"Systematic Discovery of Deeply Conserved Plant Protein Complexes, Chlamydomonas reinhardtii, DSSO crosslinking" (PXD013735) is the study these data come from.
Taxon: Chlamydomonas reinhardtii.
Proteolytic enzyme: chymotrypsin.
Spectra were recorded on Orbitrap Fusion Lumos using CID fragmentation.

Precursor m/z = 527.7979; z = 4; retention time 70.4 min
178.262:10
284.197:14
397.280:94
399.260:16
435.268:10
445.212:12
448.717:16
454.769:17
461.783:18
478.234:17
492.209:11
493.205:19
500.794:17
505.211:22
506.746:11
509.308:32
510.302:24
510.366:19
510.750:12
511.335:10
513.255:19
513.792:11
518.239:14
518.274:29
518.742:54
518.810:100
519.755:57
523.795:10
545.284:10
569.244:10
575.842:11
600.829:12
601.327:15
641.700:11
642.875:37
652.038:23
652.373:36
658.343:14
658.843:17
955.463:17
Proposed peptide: GPAARKVLDQLVAAGKRDGW (confidence 60%)
Observed mass: 2107.162 Da
Labelled peaks:
600.829  y11^2
658.343  y12^2
652.038  y18^3
454.769  b9^2
601.327  y11^2 isotope
652.373  y18^3 isotope
658.843  y12^2 isotope